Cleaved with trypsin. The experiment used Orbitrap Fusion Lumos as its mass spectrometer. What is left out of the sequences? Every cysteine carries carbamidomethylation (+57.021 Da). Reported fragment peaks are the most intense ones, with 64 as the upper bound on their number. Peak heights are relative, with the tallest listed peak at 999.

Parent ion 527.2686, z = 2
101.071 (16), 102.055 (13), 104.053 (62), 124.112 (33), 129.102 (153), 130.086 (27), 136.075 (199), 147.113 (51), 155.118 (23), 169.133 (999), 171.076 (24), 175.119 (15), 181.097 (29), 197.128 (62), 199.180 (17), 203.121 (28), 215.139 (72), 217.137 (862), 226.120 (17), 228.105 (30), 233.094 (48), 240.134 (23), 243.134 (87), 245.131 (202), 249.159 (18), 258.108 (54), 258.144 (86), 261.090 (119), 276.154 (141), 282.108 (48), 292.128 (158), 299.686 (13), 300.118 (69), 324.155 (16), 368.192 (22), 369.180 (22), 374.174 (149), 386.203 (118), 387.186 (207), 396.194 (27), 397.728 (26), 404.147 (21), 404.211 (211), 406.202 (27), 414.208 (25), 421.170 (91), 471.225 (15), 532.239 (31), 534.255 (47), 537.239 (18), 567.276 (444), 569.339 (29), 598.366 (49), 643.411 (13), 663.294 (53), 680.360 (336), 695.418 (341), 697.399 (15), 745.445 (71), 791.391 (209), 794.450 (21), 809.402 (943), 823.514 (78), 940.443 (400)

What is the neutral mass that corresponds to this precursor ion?
Result 1052.523 Da; calc: (m/z − 1.00728) × 2.

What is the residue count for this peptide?
8 residues long.

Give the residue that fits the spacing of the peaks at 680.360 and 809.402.
The observed gap, 129.042, agrees with the residue mass of glutamate (E), 129.043.

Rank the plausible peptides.
1. LMEIYQEK: confident, 99%

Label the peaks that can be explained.
y6 809.402 | a2 217.137 | y4 567.276 | y7 940.443 | y5 680.360 | y3 404.211 | y6-18 791.391 | y3-17 387.186 | b2 245.131 | imm. Y 136.075 | int YQ 292.128 | y1-18 129.102 | b3 374.174 | y2 276.154 | int ME 261.090 | y3-18 386.203 | int YQE 421.170 | int EI 243.134 | y2-18 258.144 | int EI-28 215.139 | imm. M 104.053 | int QE 258.108 | y1 147.113 | int ME-28 233.094 | int EIYQ 534.255 | y1-17 130.086 | int MEIY 537.239 | imm. Q 101.071 | imm. E 102.055

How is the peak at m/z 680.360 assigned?
What appears at m/z 680.360 is y5, namely the last 5 residues (IYQEK), charge 1+.

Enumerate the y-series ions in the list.
y1, y2, y3, y4, y5, y6 and y7.

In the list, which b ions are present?
b2 and b3.